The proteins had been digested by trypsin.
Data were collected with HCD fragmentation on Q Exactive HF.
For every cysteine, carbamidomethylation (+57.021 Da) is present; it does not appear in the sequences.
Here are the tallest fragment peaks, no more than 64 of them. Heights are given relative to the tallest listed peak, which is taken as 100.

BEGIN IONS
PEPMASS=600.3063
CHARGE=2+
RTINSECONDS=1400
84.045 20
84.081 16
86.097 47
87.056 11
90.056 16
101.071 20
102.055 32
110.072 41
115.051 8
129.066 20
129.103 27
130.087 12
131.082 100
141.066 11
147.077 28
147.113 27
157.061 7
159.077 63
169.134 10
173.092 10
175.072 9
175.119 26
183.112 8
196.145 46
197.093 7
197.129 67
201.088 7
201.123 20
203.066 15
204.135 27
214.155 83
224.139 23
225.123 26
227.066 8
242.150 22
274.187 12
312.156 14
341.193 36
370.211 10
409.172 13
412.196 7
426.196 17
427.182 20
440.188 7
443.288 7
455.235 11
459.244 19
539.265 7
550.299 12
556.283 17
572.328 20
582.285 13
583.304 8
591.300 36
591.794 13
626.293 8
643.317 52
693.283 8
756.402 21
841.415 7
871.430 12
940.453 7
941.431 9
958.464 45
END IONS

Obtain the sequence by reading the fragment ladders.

The precursor, m/z 600.3063 with charge state 2+, has neutral mass 1198.598 Da.

The y ladder begins at 19.018 (water plus a proton) and is read from the C-terminus:
y1 147.113: +128.095 = K
y2 204.135: +57.022 = G
y3 341.193: +137.058 = H
y4 455.235: +114.042 = N
y5 556.283: +101.048 = T
y6 643.317: +87.034 = S
y7 756.402: +113.085 = L/I
y8 871.430: +115.028 = D
y9 958.464: +87.034 = S
Last y ion to MH+: 241.14 = possibly L/I + Q

Together the steps give [gap 241.14]SDLSTNHGK, with each open stretch written as its mass. Leu and Ile weigh the same, so both are written L.

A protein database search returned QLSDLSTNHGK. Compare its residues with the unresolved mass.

241.14: QL, 241.143 by calculation
Calculated mass 1198.594 Da; observed 1198.598 Da.

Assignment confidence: 0.99
Interpreted peaks: 84.045: Imm-Q-NH3; 84.081: Imm-K-NH3; 86.097: Imm-L/I; 87.056: Imm-N; 101.071: a1; 110.072: Imm-H; 129.103: y1-H2O; 130.087: y1-NH3; 147.113: y1; 175.072: internal SD-CO; 183.112: internal LS-H2O; 201.123: internal LS; 203.066: internal SD; 204.135: y2; 214.155: a2; 224.139: b2-H2O; 225.123: b2-NH3; 242.150: b2; 312.156: b3-NH3; 341.193: y3; 426.196: b4-H2O; 427.182: b4-NH3; 440.188: internal STNH; 455.235: y4; 539.265: y5-NH3; 556.283: y5; 591.300: precursor-H2O++; 591.794: precursor-NH3++; 626.293: y6-NH3; 643.317: y6; 756.402: y7; 841.415: b8-H2O; 871.430: y8; 940.453: y9-H2O; 941.431: y9-NH3; 958.464: y9